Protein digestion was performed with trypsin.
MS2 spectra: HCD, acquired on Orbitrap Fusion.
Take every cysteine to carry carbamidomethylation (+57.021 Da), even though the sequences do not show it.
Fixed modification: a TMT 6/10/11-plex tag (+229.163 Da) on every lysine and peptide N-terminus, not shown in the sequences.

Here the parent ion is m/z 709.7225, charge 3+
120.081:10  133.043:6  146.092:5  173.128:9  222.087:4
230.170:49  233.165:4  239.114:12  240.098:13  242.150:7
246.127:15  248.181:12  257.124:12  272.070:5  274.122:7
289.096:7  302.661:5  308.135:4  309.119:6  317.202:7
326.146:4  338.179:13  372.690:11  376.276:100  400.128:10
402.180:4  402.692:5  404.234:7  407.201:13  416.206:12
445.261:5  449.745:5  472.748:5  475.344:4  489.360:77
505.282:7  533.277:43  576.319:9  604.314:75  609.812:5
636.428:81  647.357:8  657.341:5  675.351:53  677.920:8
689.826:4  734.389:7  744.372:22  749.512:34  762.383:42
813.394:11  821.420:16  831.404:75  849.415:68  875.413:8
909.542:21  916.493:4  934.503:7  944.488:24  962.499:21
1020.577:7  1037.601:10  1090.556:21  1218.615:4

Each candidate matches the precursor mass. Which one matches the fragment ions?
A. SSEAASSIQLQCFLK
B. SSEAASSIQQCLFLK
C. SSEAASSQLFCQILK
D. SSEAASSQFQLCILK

SSEAASSIQQCLFLK, choice B.

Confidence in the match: 0.99
Fragment ions:
y(1)	376.276
y(3)	636.428
y(2)	489.360
b(4)	604.314
b(7)-18	831.404
b(7)	849.415
b(5)	675.351
tag ion	230.170
b(3)	533.277
b(6)	762.383
y(4)	749.512
b(8)-18	944.488
b(6)-18	744.372
y(5)	909.542
b(8)	962.499
b(9)	1090.556
a(7)	821.420
internal-CL-28	246.127
internal-QQ	257.124
imm(F)	120.081
y(6)	1037.601
a(4)	576.319
a(5)	647.357
a(3)	505.282
b(2)	404.234
b(1)	317.202
a(6)	734.389
internal-IQ	242.150
internal-QC	289.096
a(8)	934.503
internal-CL	274.122
y(6)-17	1020.577
imm(C(cam))	133.043
b(5)-18	657.341
internal-QCL	402.180
b(10)	1218.615